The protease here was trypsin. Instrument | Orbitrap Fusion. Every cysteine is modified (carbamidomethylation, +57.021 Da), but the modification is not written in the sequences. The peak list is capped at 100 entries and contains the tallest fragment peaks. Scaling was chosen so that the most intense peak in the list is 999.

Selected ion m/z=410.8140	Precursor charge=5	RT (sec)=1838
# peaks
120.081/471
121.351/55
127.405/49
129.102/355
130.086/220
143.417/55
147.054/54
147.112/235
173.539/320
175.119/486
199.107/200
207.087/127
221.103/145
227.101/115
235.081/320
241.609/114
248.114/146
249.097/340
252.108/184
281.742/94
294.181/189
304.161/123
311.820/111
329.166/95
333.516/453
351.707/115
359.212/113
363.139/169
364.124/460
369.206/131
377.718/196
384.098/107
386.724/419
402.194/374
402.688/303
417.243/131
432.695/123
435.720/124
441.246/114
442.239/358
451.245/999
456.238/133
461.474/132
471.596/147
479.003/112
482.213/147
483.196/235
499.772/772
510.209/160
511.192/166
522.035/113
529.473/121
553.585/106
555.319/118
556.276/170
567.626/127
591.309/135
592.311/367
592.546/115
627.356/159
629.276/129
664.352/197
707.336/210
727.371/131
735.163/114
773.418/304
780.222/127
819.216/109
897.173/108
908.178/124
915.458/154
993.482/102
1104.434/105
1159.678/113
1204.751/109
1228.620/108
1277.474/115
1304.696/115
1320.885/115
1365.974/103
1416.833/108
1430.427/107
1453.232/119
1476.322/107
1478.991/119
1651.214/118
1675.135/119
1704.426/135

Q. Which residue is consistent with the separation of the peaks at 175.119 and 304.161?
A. The separation is 129.042, consistent with glutamate (E) at residue mass 129.043.

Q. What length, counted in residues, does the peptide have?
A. Peptide length = 16 residues.

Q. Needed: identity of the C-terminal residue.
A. Arginine [R].

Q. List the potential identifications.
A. NHVFRFNHPEQARLER (very strong)

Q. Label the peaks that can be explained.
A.
120.08 Imm-F
175.12 y1
235.08 b2-NH3
252.11 b2
304.16 y2
333.52 y8^3+
377.72 y6-H2O^2+
386.72 y6^2+
417.24 y3
442.24 y7-H2O^2+
451.25 y7^2+
499.77 y8^2+
627.36 y5-NH3
915.46 b7

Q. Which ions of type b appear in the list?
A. b2 and b7.